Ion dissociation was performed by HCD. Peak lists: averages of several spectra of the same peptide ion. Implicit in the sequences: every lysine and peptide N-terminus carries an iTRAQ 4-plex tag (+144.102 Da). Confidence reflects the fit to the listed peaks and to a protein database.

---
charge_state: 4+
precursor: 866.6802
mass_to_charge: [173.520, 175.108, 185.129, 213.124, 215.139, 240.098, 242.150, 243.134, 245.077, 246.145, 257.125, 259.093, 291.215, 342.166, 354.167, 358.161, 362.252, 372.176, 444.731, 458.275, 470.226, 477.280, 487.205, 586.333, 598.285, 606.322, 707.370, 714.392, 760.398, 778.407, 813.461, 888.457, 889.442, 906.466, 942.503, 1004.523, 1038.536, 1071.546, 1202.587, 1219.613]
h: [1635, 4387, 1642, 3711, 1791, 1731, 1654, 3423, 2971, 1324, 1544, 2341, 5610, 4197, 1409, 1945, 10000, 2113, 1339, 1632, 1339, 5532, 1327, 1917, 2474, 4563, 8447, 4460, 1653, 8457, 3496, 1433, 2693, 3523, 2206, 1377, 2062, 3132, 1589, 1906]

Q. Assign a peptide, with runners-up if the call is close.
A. ALEQQVEEMRTQLEELEDELQATEDAK [99%]

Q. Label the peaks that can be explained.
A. {"int. LE-CO": 215.14, "int. QL": 242.15, "int. LE": 243.13, "int. ED": 245.08, "int. QQ": 257.13, "int. EE": 259.09, "y1+": 291.22, "int. LEE-H2O": 354.17, "int. VEE": 358.16, "y2+": 362.25, "int. LEE": 372.18, "y7-H2O++": 444.73, "b3+": 458.28, "y3+": 477.28, "int. ELED": 487.21, "b4+": 586.33, "y4+": 606.32, "y5+": 707.37, "b5+": 714.39, "y6-H2O+": 760.40, "y6+": 778.41, "b6+": 813.46, "y7-H2O+": 888.46, "y7-NH3+": 889.44, "y7+": 906.47, "b7+": 942.50, "b8+": 1071.55, "b9+": 1202.59}

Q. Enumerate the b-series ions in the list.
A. b3, b4, b5, b6, b7, b8 and b9.

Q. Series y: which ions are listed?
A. y1, y2, y3, y4, y5, y6 and y7.

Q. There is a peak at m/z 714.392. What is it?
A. The peak at m/z 714.392 is assigned to b5+, which represents the first 5 residues (ALEQQ), charge 1+.